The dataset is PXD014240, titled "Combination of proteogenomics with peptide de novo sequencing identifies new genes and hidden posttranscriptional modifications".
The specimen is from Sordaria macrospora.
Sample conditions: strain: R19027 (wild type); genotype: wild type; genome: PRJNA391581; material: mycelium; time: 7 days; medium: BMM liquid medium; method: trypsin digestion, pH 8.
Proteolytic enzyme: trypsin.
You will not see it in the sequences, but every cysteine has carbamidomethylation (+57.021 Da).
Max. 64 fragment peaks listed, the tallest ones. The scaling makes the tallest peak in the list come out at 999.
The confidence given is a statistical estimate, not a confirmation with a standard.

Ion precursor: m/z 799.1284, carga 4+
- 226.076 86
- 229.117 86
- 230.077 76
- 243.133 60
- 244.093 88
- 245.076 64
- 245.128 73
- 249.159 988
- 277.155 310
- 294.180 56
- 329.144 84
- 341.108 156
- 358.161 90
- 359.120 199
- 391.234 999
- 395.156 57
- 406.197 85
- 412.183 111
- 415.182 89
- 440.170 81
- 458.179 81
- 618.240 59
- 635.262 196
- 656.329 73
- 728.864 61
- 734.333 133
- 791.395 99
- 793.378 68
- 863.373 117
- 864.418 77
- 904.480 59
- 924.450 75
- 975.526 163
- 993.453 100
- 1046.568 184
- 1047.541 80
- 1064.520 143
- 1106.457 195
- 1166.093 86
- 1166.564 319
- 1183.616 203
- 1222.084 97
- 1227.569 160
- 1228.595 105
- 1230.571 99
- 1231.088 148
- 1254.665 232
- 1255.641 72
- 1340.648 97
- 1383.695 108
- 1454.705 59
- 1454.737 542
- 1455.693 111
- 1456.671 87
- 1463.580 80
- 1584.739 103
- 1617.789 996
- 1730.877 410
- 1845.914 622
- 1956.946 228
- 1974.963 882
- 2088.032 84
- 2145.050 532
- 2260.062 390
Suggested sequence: YIENDVEADGLEDLYAEAHAAIREDPFK
Assignment confidence: almost certain, 99%
Mods: none
Elemental formula: C141H209N35O50
Theoretical neutral mass: 3192.4888 Da
Intensity explained: 81%
Backbone bonds with an ion: 22 of 27
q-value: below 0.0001
Source protein: Large ribosomal subunit protein uL18 C-terminal eukaryotes domain-containing protein (SMACR_05557, A0A8S8ZYM3)
Location: 64-91
Protein's organism: Sordaria macrospora
Measured neutral mass: 3192.484 Da
Residues the ladder does not order: Y1-I2, N4-D5, R23-D25, F27-K28
Interpreted peaks: 391.234: y3, 1617.789: y14, 249.159: a2, 1974.963: y17, 1845.914: y16, 1454.737: y13, 2145.050: y19, 1730.877: y15, 2260.062: y20, 277.155: b2, 1254.665: y11, 1956.946: y17-H2O, 1183.616: y10, 359.120: END internal, 635.262: b5, 1106.457: b10, 1046.568: y9, 975.526: y8, 341.108: END-H2O internal, 1064.520: y19-NH3^2, 734.333: b6, 863.373: b7, 1383.695: y12, 1230.571: y22^2, 791.395: y6, 1222.084: y22-NH3^2, 358.161: LED internal, 415.182: DVEA internal, 244.093: EN internal, 229.117: VE internal, 406.197: b3, 2088.032: y18, 329.144: NDV internal, 230.077: ND internal, 245.128: PF internal, 245.076: ED internal, 243.133: IE internal, 618.240: b5-NH3, 904.480: y7, 294.180: y2